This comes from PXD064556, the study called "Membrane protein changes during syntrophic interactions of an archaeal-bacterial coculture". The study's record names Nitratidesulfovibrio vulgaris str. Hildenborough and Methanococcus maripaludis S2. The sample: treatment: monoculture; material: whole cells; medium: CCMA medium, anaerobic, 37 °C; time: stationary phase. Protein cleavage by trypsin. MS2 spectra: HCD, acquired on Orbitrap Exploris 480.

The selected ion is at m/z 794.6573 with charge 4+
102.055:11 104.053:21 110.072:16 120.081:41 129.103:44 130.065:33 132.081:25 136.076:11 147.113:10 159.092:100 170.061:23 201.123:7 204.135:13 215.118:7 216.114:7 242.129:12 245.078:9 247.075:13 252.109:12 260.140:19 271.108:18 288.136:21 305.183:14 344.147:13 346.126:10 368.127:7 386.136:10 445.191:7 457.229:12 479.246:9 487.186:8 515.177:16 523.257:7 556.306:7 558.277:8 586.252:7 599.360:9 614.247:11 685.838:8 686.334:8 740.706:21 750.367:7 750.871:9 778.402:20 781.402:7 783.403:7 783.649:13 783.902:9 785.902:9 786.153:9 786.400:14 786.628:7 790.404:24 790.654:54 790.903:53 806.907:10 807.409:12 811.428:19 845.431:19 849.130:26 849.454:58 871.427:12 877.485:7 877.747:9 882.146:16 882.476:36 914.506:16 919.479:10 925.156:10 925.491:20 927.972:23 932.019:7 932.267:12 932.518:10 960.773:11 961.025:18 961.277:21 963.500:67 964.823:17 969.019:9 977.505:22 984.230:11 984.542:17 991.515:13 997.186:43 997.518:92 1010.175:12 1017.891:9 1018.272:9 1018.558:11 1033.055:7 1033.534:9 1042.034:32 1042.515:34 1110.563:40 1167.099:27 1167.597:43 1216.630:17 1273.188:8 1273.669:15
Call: WTDEVLVLHEVLEIEKERAEAYSMTGK, almost certain
Monoisotopic mass: 3174.5907 Da
Error: +3.0 ppm
Intensity explained: 60%
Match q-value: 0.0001
From protein: A-type ATP synthase subunit I (atpI, Q6LYF2)
Order taken from the database: K16-Y22, S23-M24
Fragment matches: 147.113 y1, 204.135 y2, 305.183 y3, 523.257 y5, 685.838 y12(2+), 750.367 y13(2+), 806.907 y14(2+), 871.427 y15(2+), 927.972 y16(2+), 977.505 y17(2+), 1042.034 y18(2+), 1110.563 y19(2+), 740.706 y19(3+), 1167.099 y20(2+), 778.402 y20(3+), 1216.630 y21(2+), 811.428 y21(3+), 1273.188 y22(2+), 849.130 y22(3+), 882.146 y23(3+), 925.156 y24(3+), 963.500 y25(3+), 997.186 y26(3+), 288.136 b2, 129.103 y1-H2O, 260.140 a2, 790.404 p-NH3(4+), 344.147 int(DEV), 346.126 int(TDE), 457.229 int(DEVL), 102.055 E immonium, 104.053 M immonium, 110.072 H immonium, 136.076 Y immonium, 159.092 W immonium, 686.334 y12(2+) isotope, 750.871 y13(2+) isotope, 790.654 p-NH3(4+) isotope, 790.903 p-NH3(4+) 2nd isotope, 807.409 y14(2+) isotope, 882.476 y23(3+) isotope, 925.491 y24(3+) isotope, 997.518 y26(3+) isotope, 1167.597 y20(2+) isotope